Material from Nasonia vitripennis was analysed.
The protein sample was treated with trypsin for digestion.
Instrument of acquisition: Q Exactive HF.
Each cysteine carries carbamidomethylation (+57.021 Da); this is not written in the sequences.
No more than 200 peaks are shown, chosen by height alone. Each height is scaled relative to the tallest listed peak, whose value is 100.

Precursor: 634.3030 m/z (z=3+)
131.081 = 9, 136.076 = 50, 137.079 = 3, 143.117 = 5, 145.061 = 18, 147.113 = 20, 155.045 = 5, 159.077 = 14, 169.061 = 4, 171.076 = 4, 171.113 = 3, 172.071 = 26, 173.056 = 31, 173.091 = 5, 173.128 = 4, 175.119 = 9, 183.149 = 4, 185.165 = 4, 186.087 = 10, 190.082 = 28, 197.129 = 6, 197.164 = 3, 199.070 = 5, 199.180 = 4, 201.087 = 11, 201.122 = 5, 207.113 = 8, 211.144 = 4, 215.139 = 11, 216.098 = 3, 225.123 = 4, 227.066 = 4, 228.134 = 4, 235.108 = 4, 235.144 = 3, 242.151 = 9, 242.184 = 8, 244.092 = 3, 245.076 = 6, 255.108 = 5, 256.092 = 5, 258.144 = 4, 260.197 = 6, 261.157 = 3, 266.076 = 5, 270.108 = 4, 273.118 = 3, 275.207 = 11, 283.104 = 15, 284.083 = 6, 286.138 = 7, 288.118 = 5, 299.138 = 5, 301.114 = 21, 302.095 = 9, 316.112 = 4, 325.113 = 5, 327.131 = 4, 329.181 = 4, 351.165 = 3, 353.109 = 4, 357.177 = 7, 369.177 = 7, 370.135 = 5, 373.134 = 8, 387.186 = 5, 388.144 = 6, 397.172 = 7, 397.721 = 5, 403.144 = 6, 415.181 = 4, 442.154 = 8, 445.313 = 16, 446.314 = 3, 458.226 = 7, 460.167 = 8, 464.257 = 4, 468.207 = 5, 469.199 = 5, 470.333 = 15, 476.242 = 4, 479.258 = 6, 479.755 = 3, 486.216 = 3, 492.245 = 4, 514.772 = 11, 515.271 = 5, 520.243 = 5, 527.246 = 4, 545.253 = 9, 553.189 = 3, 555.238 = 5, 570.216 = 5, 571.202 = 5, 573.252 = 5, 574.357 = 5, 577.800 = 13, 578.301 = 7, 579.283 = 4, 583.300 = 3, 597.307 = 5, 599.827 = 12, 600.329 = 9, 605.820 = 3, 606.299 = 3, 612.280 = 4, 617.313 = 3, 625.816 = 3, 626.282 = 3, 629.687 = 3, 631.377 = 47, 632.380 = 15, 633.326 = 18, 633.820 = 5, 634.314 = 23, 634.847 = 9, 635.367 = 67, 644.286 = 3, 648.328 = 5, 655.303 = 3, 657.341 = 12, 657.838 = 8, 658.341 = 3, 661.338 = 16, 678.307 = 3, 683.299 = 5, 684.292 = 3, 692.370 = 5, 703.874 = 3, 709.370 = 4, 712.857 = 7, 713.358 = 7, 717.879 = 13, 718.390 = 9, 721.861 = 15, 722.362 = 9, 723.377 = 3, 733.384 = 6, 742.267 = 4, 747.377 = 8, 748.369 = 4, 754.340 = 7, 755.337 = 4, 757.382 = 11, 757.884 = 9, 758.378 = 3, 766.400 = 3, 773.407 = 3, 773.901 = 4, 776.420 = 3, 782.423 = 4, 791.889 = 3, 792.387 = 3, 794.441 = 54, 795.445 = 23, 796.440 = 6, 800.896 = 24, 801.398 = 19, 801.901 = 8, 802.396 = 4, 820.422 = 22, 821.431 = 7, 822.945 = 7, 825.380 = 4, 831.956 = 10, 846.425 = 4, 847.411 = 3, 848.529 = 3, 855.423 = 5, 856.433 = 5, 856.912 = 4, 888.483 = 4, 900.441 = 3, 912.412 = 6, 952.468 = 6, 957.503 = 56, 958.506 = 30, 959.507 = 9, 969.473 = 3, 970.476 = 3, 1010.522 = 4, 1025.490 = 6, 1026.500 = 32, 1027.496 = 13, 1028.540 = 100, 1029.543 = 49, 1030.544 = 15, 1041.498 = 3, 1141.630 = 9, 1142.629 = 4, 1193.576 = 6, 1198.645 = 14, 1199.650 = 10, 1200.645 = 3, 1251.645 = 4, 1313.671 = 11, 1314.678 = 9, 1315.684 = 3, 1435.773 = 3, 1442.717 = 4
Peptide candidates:
1) DGQSAEDGIAYYGEGLKK 99%
PTMs: none | Formula: C82H125N21O31 | Theoretical neutral mass: 1899.8850 Da | Precursor mass error: +1.1 ppm | Backbone bonds with an ion: 15 of 17 | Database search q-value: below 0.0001
Ions assigned:
* 131.081 = int. SA-CO
* 136.076 = immonium Y
* 137.079 = immonium Y isotope
* 143.117 = int. GI-CO
* 145.061 = a2
* 147.113 = y1
* 155.045 = b2-H2O
* 159.077 = int. SA
* 171.113 = int. GI
* 173.056 = b2
* 173.091 = int. AE-CO
* 186.087 = int. GQ
* 201.087 = int. AE
* 207.113 = int. AY-CO
* 216.098 = int. QS
* 227.066 = int. ED-H2O
* 235.108 = int. AY
* 242.151 = int. GIA
* 242.184 = int. LK
* 244.092 = int. GEG
* 245.076 = int. ED
* 270.108 = int. SAE-H2O
* 273.118 = a3
* 275.207 = y2
* 283.104 = b3-H2O
* 286.138 = int. DGI
* 288.118 = int. SAE
* 299.138 = int. YY-CO
* 301.114 = b3
* 302.095 = int. EDG
* 316.112 = int. AED
* 327.131 = int. YY
* 357.177 = int. DGIA
* 370.135 = b4-H2O
* 373.134 = int. AEDG
* 388.144 = b4
* 397.721 = y7²⁺
* 403.144 = int. SAED
* 415.181 = int. EDGI
* 442.154 = b5-NH3
* 445.313 = y4
* 446.314 = y4 isotope
* 479.258 = y8²⁺
* 479.755 = y8²⁺ isotope
* 514.772 = y9²⁺
* 515.271 = y9²⁺ isotope
* 570.216 = b6-H2O
* 571.202 = b6-NH3
* 574.357 = y5
* 599.827 = y11²⁺
* 600.329 = y11²⁺ isotope
* 631.377 = y6
* 632.380 = y6 isotope
* 648.328 = y12-H2O²⁺
* 657.341 = y12²⁺
* 657.838 = y12²⁺ isotope
* 658.341 = y12²⁺ 2nd isotope
* 712.857 = y13-H2O²⁺
* 713.358 = y13-H2O²⁺ isotope
* 721.861 = y13²⁺
* 722.362 = y13²⁺ isotope
* 742.267 = b8-H2O
* 748.369 = y14-H2O²⁺
* 757.382 = y14²⁺
* 757.884 = y14²⁺ isotope
* 791.889 = y15-H2O²⁺
* 792.387 = y15-H2O²⁺ isotope
* 794.441 = y7
* 795.445 = y7 isotope
* 800.896 = y15²⁺
* 801.398 = y15²⁺ isotope
* 801.901 = y15²⁺ 2nd isotope
* 802.396 = y15²⁺ 3rd isotope
* 957.503 = y8
* 958.506 = y8 isotope
* 959.507 = y8 2nd isotope
* 1010.522 = y9-H2O
* 1028.540 = y9
* 1029.543 = y9 isotope
* 1030.544 = y9 2nd isotope
* 1141.630 = y10
* 1142.629 = y10 isotope
* 1198.645 = y11
* 1199.650 = y11 isotope
* 1200.645 = y11 2nd isotope
* 1313.671 = y12
* 1314.678 = y12 isotope
* 1315.684 = y12 2nd isotope
* 1442.717 = y13